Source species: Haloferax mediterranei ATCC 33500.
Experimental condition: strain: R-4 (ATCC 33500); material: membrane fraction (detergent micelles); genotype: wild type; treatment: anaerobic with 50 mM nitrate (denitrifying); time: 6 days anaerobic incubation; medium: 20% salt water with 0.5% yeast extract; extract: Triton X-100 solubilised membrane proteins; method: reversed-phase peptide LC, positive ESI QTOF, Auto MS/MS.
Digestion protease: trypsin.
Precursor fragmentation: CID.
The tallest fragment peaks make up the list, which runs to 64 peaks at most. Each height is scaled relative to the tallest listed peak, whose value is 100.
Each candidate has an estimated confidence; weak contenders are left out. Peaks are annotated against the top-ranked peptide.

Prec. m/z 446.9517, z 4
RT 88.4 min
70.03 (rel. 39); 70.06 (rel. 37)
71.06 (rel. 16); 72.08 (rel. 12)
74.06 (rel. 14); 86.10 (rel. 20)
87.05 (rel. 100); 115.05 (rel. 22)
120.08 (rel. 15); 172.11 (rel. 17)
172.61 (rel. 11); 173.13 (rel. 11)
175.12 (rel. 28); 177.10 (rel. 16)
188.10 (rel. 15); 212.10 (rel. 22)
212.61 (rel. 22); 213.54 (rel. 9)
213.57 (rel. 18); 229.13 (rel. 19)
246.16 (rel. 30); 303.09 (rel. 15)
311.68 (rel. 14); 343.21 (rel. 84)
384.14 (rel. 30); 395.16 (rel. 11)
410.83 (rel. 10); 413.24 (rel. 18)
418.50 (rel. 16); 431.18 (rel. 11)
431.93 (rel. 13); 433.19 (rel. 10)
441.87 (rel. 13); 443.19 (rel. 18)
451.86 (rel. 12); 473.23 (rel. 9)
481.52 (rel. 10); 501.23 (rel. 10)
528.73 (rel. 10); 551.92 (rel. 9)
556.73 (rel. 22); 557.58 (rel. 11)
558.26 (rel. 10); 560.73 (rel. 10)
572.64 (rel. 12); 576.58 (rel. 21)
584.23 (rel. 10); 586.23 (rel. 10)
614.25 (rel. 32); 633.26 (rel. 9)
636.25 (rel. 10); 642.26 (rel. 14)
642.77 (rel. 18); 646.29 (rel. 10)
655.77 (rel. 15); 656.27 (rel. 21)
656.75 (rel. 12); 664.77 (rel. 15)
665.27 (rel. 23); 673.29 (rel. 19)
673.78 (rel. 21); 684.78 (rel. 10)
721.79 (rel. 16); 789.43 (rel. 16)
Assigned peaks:
mz,ion
70.06,P immonium
74.06,T immonium
86.10,L/I immonium
87.05,a2
115.05,b2
172.11,y3++
175.12,y1
229.13,y4++
246.16,y2
343.21,y3
501.23,b6
642.77,y11++
Suggested sequence: GGGSELLDMLTDTNPAR + a calcium ion in place of two protons (+37.947 Da) (site open) - 40%; anything else - 60%